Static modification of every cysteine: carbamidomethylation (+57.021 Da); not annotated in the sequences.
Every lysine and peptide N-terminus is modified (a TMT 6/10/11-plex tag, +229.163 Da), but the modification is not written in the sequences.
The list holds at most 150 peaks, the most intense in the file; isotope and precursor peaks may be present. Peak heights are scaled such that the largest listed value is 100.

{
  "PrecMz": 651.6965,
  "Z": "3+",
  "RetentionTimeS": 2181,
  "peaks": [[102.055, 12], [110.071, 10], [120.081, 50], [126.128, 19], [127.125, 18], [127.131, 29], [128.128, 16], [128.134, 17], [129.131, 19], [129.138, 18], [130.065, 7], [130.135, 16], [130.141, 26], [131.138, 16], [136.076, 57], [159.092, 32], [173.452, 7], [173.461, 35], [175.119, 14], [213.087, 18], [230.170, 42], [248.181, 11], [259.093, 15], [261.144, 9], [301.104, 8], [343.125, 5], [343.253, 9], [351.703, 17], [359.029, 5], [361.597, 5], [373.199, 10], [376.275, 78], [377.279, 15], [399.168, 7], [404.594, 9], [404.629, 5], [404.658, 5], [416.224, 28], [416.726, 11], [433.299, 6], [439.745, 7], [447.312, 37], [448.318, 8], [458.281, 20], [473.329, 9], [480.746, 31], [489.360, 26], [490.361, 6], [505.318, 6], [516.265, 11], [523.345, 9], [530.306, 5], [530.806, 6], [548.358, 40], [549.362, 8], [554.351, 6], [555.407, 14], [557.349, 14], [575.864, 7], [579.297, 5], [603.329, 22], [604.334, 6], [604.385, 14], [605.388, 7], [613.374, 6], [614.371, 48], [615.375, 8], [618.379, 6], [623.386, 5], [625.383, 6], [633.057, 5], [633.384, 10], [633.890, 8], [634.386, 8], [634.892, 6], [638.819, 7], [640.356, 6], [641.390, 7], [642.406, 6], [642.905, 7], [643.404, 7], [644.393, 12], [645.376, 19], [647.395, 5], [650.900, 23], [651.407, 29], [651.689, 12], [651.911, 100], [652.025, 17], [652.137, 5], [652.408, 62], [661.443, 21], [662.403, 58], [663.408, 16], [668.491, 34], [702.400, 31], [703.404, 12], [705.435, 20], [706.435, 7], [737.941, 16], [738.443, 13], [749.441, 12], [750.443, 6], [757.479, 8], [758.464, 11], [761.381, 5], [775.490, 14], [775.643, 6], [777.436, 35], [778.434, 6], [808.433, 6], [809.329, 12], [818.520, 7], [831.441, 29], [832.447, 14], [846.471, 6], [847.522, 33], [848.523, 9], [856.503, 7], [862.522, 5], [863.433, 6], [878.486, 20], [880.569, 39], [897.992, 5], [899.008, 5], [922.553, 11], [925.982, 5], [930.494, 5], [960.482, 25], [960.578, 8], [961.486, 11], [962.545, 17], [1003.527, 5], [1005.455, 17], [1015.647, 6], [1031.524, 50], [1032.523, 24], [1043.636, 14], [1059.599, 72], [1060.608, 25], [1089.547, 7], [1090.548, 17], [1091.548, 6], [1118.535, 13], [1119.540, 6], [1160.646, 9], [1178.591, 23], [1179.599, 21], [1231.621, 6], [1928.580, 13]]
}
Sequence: TASNVEEAFINTAK
Estimated confidence: 99%
Formula: C80[13C]8H143N19[15N]2O28 | Calculated monoisotopic mass: 1952.0621 Da | Explained intensity: 38% | Bond coverage: 10 of 13 | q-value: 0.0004 | Protein: Ras-related protein Rab-2A (RAB2A, P61019) | Neutral mass: 1952.068 Da | Order not fixed by the main ion series: T1-N4
Peak labels: 376.275 y1+, 662.403 y4+, 1031.524 b8+, 120.081 Imm-F, 230.170 tag ion, 548.358 y3+, 447.312 y2+, 702.400 b5+, 127.131 reporter ion, 831.441 b6+, 130.141 reporter ion, 960.482 b7+, 1032.523 b8+ isotope, 1178.591 b9+, 603.329 b4+, 1179.599 b9+ isotope, 129.131 reporter ion, 126.128 reporter ion, 645.376 y4-NH3+, 127.125 reporter ion, 129.138 reporter ion, 652.025 precursor+++ isotope, 128.134 reporter ion, 130.135 reporter ion, 663.408 y4+ isotope, 131.138 reporter ion, 128.128 reporter ion, 377.279 y1+ isotope, 775.490 y5+, 832.447 b6+ isotope, 102.055 Imm-E, 703.404 b5+ isotope, 651.689 precursor+++, 644.393 y4-H2O+, 922.553 y6+, 961.486 b7+ isotope, 758.464 y5-NH3+, 549.362 y3+ isotope, 448.318 y2+ isotope, 757.479 y5-H2O+, 604.334 b4+ isotope, 1003.527 a8+

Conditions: Organism(s): Homo sapiens. Recorded for this sample: material: sperm from semen; clinical group: normal. The proteins had been digested by trypsin. Fragment spectra were generated by HCD and measured on Orbitrap Fusion.